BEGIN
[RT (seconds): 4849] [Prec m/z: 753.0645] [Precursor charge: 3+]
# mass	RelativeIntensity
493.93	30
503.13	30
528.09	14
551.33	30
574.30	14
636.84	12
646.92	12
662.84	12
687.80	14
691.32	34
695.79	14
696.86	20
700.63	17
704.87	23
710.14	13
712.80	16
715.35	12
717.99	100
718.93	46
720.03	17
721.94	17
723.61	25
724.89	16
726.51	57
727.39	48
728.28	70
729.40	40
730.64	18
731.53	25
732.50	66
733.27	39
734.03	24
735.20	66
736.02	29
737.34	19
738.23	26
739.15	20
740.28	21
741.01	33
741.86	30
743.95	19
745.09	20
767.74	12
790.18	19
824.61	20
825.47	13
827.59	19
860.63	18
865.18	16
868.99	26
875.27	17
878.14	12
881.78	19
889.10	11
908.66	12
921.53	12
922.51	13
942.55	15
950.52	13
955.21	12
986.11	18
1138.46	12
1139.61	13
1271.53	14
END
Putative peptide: AVVIIIMDTSLDPVDTAADAAR (prob. 0.90)
Mods: none
Chemical formula: C97H165N25O34S
Calculated monoisotopic mass: 2256.1671 Da
Precursor error: +2.0 ppm
Residues the ladder does not order: A1-I5, I6-M7, D8-L11, P13-V14, D15-T16, A18-R22
Identified fragments: 503.13: y5, 574.30: y6, 790.18: y8, 493.93: y10²⁺, 551.33: y11²⁺, 881.78: y17²⁺, 740.28: b7, 878.14: b17²⁺

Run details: Digestion protease: trypsin. MS/MS fragmentation: CID. Expect fragment mass errors of up to 0.5 m/z.